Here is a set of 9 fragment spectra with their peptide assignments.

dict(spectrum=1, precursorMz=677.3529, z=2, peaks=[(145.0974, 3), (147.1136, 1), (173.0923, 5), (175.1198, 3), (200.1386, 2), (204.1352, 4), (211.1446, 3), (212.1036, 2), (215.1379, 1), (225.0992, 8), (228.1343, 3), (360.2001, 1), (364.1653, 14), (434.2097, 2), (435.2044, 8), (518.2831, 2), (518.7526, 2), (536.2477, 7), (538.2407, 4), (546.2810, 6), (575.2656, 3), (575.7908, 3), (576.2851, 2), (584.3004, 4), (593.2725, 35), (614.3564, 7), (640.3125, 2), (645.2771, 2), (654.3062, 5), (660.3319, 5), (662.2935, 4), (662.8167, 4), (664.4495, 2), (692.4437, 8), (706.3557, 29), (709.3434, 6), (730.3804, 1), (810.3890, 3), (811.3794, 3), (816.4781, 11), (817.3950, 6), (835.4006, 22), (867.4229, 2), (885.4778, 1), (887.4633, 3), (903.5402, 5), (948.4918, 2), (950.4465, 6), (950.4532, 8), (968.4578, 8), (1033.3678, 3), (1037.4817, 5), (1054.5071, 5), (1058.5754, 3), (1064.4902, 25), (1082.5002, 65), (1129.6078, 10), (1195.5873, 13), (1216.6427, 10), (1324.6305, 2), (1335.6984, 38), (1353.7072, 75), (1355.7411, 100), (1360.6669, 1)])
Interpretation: HSANQPFLVGQR
Match probability: 90%
PTMs: none
Monoisotopic mass: 1352.6949 Da
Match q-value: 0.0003
Labelled peaks: p = 1353.7072, y7 = 816.4781, y10 = 1129.6078, y11 = 1216.6427, b2 = 225.0992, b5 = 538.2407, y1 = 175.1198, y9 = 1058.5754, y3 = 360.2001

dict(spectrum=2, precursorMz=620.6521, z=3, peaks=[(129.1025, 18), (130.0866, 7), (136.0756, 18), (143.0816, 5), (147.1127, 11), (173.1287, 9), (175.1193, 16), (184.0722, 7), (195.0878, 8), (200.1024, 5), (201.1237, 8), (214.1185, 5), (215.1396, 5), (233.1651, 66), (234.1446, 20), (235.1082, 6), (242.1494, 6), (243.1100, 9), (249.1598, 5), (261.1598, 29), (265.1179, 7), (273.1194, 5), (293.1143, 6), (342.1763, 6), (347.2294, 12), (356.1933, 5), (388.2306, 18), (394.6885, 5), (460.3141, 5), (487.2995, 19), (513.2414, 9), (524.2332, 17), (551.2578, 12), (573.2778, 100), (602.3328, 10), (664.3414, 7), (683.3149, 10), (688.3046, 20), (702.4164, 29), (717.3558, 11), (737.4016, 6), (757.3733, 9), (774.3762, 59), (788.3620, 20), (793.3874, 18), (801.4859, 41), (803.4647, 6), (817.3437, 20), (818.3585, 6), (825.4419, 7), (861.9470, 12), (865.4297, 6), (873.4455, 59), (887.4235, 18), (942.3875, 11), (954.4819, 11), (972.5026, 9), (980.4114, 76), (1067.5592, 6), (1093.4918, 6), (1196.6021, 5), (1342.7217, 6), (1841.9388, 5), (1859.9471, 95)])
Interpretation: GSGAGGGTGVGDSVVNQLLSK
Match probability: 90%
PTMs: none
Monoisotopic mass: 1858.9385 Da
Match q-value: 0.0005
Labelled peaks: p = 1859.9471, y7 = 801.4859, y6 = 702.4164, y2 = 234.1446, y1-H2O = 129.1025, y3 = 347.2294, b13-H2O = 942.3875, y1 = 147.1127, b10-H2O = 683.3149, y1-NH3 = 130.0866, b3-H2O = 184.0722, y15 2+ = 737.4016, y4 = 460.3141, b4 = 273.1194

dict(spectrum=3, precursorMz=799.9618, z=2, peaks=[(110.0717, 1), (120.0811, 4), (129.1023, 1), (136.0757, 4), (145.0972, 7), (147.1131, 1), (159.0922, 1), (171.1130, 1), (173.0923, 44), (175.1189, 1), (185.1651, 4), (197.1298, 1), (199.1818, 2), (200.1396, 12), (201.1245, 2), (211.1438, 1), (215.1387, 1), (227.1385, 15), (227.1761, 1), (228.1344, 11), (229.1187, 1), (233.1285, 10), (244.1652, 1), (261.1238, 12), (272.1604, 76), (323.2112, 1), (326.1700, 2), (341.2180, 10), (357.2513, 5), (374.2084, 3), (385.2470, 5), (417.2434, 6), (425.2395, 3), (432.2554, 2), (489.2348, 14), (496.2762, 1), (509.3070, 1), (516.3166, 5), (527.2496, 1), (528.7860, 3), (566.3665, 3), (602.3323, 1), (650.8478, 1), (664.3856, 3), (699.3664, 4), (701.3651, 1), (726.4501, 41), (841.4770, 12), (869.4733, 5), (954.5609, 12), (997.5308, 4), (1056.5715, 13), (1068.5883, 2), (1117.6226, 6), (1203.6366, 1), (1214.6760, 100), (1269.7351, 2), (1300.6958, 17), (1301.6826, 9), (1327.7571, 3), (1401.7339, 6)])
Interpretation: TAVIPYIDPLVAQAK
Match probability: 99%
PTMs: none
Monoisotopic mass: 1597.9079 Da
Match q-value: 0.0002
Labelled peaks: y11 = 1214.6760, b3 = 272.1604, b2 = 173.0923, y7 = 726.4501, internal PYID = 489.2348, internal PY = 261.1238, y2-H2O = 200.1396, y8 = 841.4770, y9 = 954.5609, internal PY-CO = 233.1285, a2 = 145.0972, y10 = 1117.6226, y4 = 417.2434, b4 = 385.2470, a4 = 357.2513, y5 = 516.3166, immonium Y = 136.0757, internal PYIDPL = 699.3664, internal IPY = 374.2084, internal DPLV = 425.2395, y12 2+ = 664.3856, y12 = 1327.7571, y2-NH3 = 201.1245, internal IDP = 326.1700, internal PLVAQ = 509.3070, internal ID = 229.1187, a3 = 244.1652, y1-H2O = 129.1023, y1 = 147.1131, internal AV = 171.1130, internal IP = 211.1438

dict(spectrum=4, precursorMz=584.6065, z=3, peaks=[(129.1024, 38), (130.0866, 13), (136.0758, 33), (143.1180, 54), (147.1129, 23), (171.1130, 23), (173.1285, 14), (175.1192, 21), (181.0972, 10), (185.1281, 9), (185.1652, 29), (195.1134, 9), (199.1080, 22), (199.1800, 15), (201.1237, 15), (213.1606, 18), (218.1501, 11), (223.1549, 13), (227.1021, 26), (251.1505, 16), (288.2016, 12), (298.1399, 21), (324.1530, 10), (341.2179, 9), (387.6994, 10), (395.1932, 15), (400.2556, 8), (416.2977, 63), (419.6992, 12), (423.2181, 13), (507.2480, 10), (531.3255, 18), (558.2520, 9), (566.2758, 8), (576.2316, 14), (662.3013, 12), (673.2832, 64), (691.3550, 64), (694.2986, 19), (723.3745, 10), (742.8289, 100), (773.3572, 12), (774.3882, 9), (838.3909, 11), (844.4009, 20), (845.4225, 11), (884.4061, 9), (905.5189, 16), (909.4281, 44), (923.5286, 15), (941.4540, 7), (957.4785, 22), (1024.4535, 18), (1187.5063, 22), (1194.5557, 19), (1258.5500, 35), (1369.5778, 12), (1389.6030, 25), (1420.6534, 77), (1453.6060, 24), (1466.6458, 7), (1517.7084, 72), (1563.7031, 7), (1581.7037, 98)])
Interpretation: AVPPEAYDAM(+15.99)C(+57.02)DLRK
Match probability: 99%
PTMs: oxidation on M10 and carbamidomethylation on C11
Monoisotopic mass: 1750.8018 Da
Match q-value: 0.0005
Labelled peaks: y12 2+ = 742.8289, y13 = 1581.7037, y12-CH4SO = 1420.6534, y13-CH4SO = 1517.7084, internal PPEAYD = 673.2832, y5 = 691.3550, y3 = 416.2977, a2 = 143.1180, y7 = 909.4281, y1-H2O = 129.1024, y10 = 1258.5500, immonium Y = 136.0758, internal PE = 227.1021, y1 = 147.1129, b2 = 171.1130, internal PE-CO = 199.1080, internal PEA = 298.1399, y11 2+ = 694.2986, y10-CH4SO = 1194.5557, y8 = 1024.4535, y4 = 531.3255, internal PPEA = 395.1932, internal PEAYD = 576.2316, y1-NH3 = 130.0866, y11-H2O = 1369.5778, y11-CH4SO 2+ = 662.3013, y6 2+ = 419.6992, y6 = 838.3909, internal PPE = 324.1530, y6-CH4SO 2+ = 387.6994, internal PP = 195.1134, internal PPEAY = 558.2520, y6-CH4SO = 774.3882, y12-H2O = 1466.6458, y13-H2O = 1563.7031

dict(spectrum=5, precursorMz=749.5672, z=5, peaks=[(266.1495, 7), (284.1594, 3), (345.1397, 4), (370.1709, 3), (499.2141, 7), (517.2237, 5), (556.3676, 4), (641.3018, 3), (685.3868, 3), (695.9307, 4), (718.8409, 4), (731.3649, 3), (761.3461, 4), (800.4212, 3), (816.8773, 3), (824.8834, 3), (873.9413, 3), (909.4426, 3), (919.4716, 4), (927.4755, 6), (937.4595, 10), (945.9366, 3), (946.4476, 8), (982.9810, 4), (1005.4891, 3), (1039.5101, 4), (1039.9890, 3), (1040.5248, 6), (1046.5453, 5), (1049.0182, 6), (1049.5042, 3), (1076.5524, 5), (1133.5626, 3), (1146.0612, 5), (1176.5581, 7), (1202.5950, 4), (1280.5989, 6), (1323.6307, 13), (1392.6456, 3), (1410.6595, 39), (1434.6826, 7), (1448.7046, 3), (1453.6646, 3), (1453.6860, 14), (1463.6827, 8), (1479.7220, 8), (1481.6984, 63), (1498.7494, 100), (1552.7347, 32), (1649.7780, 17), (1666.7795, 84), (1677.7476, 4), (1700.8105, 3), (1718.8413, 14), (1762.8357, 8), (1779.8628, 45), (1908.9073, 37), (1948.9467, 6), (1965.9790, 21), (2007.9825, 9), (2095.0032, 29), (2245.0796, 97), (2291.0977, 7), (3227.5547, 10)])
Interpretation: TASGAEPALTHTSQTPVSVELNAASFSSSDEDRKPR
Match probability: 90%
PTMs: none
Monoisotopic mass: 3742.8034 Da
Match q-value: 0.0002
Labelled peaks: b23-H2O = 2245.0796, y15 = 1666.7795, y13 = 1481.6984, y16 = 1779.8628, y12 = 1410.6595, y17 = 1908.9073, y14 = 1552.7347, y19 = 2095.0032, b18-H2O = 1718.8413, b15 = 1453.6860, y11 = 1323.6307, y30 = 3227.5547, y18 = 2007.9825, y13-H2O = 1463.6827, y17-NH3 2+ = 946.4476, y16-NH3 = 1762.8357, internal PVS-H2O = 266.1495, y10 = 1176.5581, y21 = 2291.0977, b6-H2O = 499.2141, y21 2+ = 1146.0612, b6 = 517.2237, b21 2+ = 1039.5101, y4 = 556.3676, b15-NH3 2+ = 718.8409, b25-NH3 2+ = 1202.5950, internal SGAE = 345.1397, b20 2+ = 982.9810, y17-H2O 2+ = 945.9366, b19-H2O 2+ = 909.4426, b5-H2O = 370.1709, y12-H2O = 1392.6456, internal PVS = 284.1594, y15-H2O 2+ = 824.8834

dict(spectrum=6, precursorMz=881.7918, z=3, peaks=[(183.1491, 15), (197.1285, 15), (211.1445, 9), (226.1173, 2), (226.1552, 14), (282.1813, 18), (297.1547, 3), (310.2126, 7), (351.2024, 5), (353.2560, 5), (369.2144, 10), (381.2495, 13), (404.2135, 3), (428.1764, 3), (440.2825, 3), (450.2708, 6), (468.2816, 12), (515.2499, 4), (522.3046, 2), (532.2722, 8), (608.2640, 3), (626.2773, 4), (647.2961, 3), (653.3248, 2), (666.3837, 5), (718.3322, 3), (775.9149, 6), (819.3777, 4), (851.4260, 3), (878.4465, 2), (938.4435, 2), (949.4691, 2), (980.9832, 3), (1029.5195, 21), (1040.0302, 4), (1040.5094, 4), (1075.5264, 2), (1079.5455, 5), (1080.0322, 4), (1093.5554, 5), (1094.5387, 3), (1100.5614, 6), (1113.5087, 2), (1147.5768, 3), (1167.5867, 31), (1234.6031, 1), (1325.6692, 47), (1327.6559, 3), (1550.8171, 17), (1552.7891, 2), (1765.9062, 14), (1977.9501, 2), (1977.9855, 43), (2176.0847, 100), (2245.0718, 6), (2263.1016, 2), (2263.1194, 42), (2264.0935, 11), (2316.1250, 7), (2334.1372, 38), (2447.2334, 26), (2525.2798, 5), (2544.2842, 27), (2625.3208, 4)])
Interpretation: VPIASPTPDSQPKPQAPLTADQQEK
Match probability: 99%
PTMs: none
Monoisotopic mass: 2642.3552 Da
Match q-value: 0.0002
Labelled peaks: y20 = 2176.0847, y12 = 1325.6692, y18 = 1977.9855, y21 = 2263.1194, y22 = 2334.1372, y22 2+ = 1167.5867, y24 = 2544.2842, y23 = 2447.2334, y9 = 1029.5195, internal PIA = 282.1813, y14 = 1550.8171, b2 = 197.1285, internal PI-CO = 183.1491, internal PK = 226.1552, y16 = 1765.9062, b4 = 381.2495, b5 = 468.2816, internal PIAS = 369.2144, internal PI = 211.1445, y4 = 532.2722, y22-H2O = 2316.1250, b3 = 310.2126, b5-H2O = 450.2708, y14 2+ = 775.9149, y10 = 1100.5614, b11 = 1093.5554, a4 = 353.2560, y20-H2O 2+ = 1079.5455, b7 = 666.3837, y7 = 819.3777, y20-NH3 2+ = 1080.0322, internal PTPDSQ = 626.2773, y19 2+ = 1040.0302, y4-NH3 = 515.2499, internal PDSQ = 428.1764, internal PQA = 297.1547, y5 = 647.2961, y6 = 718.3322, y3 = 404.2135, y18-NH3 2+ = 980.9832, internal PKPQA = 522.3046, internal PDSQPK = 653.3248, internal QP = 226.1173

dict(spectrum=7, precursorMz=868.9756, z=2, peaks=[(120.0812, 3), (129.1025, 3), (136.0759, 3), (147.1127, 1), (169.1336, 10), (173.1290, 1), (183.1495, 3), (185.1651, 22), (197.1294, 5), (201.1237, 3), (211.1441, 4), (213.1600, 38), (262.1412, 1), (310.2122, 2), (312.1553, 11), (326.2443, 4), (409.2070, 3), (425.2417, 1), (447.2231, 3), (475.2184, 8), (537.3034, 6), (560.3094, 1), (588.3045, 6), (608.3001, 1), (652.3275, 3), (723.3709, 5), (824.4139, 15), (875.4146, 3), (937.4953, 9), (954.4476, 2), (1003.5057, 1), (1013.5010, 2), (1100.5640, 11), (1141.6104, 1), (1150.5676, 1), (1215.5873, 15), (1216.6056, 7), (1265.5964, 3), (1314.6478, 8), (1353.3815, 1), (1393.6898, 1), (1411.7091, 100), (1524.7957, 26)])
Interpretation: IVLPVDYITADKFDK
Match probability: 99%
PTMs: none
Monoisotopic mass: 1735.9396 Da
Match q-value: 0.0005
Labelled peaks: y12 = 1411.7091, b2 = 213.1600, y13 = 1524.7957, a2 = 185.1651, y7 = 824.4139, y10 = 1215.5873, y9 = 1100.5640, internal PVD = 312.1553, internal PV-CO = 169.1336, y8 = 937.4953, y11 = 1314.6478, internal PVDY = 475.2184, y4 = 537.3034, internal PVDYI = 588.3045, y6 = 723.3709, internal PV = 197.1294, internal LP = 211.1441, b3 = 326.2443, immonium F = 120.0812, y3 = 409.2070, internal LP-CO = 183.1495, y1-H2O = 129.1025, y5 = 652.3275, immonium Y = 136.0759, internal VLP = 310.2122, y12-H2O = 1393.6898, y1 = 147.1127, internal LPVD = 425.2417, y10 2+ = 608.3001, y2 = 262.1412

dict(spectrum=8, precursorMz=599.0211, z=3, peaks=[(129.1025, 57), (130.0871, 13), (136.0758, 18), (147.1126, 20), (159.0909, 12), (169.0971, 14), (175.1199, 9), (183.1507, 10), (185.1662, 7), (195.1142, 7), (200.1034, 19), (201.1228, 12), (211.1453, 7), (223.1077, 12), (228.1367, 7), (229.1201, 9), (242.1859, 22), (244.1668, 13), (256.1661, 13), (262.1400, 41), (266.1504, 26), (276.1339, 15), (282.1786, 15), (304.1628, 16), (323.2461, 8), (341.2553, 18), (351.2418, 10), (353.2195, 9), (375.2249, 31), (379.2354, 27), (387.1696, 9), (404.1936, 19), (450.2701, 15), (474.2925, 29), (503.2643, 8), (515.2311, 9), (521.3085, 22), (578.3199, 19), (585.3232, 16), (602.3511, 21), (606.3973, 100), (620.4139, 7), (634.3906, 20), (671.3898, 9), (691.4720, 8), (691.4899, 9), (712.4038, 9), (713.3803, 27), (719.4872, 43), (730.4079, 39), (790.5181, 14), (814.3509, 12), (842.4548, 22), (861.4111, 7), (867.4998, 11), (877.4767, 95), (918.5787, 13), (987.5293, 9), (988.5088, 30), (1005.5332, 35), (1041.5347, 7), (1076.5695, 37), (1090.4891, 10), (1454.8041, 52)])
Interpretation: LKVPPAIAQFQQVLDK
Match probability: 99%
PTMs: none
Monoisotopic mass: 1794.0404 Da
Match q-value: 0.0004
Labelled peaks: b6 = 606.3973, y7 = 877.4767, y1-H2O = 129.1025, y13 = 1454.8041, b7 = 719.4872, y2 = 262.1400, y6 = 730.4079, y9 = 1076.5695, y8 = 1005.5332, y3 = 375.2249, y8-NH3 = 988.5088, y4 = 474.2925, y6-NH3 = 713.3803, internal PPAI = 379.2354, internal PPA = 266.1504, b2 = 242.1859, y5 = 602.3511, y1 = 147.1126, internal AQ = 200.1034, internal QFQ = 404.1936, b3 = 341.2553, y5-NH3 = 585.3232, internal PAI = 282.1786, internal QF = 276.1339, internal PPAIA = 450.2701, b8 = 790.5181, internal PA = 169.0971, b9 = 918.5787, y1-NH3 = 130.0871, internal AIA = 256.1661, internal LD-CO = 201.1228, b7-H2O 2+ = 351.2418, internal PAIA = 353.2195, internal LD = 229.1201, y6-H2O = 712.4038, y8-H2O = 987.5293, a7 = 691.4899, internal FQQV = 503.2643, b3-H2O = 323.2461, internal PP = 195.1142, b4-NH3 2+ = 211.1453

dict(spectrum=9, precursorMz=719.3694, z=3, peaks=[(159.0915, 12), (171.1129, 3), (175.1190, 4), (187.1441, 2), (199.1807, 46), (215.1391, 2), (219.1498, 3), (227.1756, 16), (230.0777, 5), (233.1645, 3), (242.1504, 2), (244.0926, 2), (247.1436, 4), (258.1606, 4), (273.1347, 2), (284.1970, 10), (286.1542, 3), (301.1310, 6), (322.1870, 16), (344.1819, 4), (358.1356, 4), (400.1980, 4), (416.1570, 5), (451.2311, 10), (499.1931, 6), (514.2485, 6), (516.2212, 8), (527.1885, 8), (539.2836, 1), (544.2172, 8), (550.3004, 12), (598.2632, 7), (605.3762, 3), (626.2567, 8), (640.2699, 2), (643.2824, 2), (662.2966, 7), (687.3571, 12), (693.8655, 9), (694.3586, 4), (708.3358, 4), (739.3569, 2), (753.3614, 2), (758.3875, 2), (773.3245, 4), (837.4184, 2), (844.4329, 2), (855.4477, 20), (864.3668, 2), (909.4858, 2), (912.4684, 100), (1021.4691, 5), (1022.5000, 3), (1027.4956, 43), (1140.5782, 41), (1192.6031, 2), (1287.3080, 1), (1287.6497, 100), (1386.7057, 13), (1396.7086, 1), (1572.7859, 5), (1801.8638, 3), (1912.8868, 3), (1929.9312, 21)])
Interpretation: LLGADNWVFLDGPAHVEFR
Match probability: 99%
PTMs: none
Monoisotopic mass: 2155.0851 Da
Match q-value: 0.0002
Labelled peaks: y8 = 912.4684, y11 = 1287.6497, a2 = 199.1807, y9 = 1027.4956, y10 = 1140.5782, y17 = 1929.9312, y7 = 855.4477, b2 = 227.1756, y2 = 322.1870, y12 = 1386.7057, immonium W = 159.0915, y4 = 550.3004, y5 = 687.3571, y3 = 451.2311, b3 = 284.1970, y12 2+ = 693.8655, internal NW = 301.1310, y9 2+ = 514.2485, y13 = 1572.7859, internal DNW = 416.1570, internal DN = 230.0777, y1 = 175.1190, internal GADN = 358.1356, internal VF = 247.1436, y5 2+ = 344.1819, internal WV-CO = 258.1606, internal NWV = 400.1980, internal VF-CO = 219.1498, internal WV = 286.1542, internal LG = 171.1129, y17-NH3 = 1912.8868, y15 = 1801.8638, b16-H2O 2+ = 844.4329, internal GAD = 244.0926, internal NW-CO = 273.1347, internal LGA = 242.1504, b7-NH3 = 753.3614, y6 = 758.3875

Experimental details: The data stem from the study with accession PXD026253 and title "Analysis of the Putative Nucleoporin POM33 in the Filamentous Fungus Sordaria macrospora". Taxon: Sordaria macrospora. Enzyme used for proteolysis: trypsin. Spectra were acquired on Q Exactive HF. These are deconvoluted peaks, so an ion of higher charge, the precursor included, can appear at its 1+ m/z.